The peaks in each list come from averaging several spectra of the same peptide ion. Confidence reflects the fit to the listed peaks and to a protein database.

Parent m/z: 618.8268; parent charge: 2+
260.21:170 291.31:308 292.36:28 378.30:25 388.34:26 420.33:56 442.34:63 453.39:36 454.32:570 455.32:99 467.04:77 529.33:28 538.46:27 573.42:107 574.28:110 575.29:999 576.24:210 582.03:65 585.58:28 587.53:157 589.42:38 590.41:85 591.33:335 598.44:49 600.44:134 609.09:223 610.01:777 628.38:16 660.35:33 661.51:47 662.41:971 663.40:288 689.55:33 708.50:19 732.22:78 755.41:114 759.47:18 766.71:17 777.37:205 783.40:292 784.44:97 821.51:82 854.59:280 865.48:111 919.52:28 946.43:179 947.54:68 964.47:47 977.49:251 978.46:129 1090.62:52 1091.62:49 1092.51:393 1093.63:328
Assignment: [+144.1021]-DISDAHYK[+144.1021] (confidence 99%)
Elemental formula: C49[13C]6H85N13[15N]2O17
Explained intensity: 70%
Bond coverage: 6 of 7
Protein: Glutamine synthetase, chloroplastic/mitochondrial (GLN2, Q43127)
Protein positions: 228-235
Residues whose order the peaks leave open: I2-S3
Explained peaks: 260.21 b1, 291.31 y1, 442.34 b3-H2O, 454.32 y2, 455.32 y2 13C, 573.42 y3-H2O, 574.28 y3-NH3, 575.29 b4, 576.24 b4 13C, 591.33 y3, 610.01 p-H2O^2, 628.38 b5-H2O, 662.41 y4, 663.40 y4 13C, 755.41 a6, 759.47 y5-H2O, 777.37 y5, 783.40 b6, 784.44 b6 13C, 946.43 b7, 947.54 b7 13C, 977.49 y7, 978.46 y7 13C

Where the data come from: Sampled organism(s): Arabidopsis thaliana. Acquired with CID fragmentation. Low-resolution MS/MS; allow 0.5 m/z on fragment masses.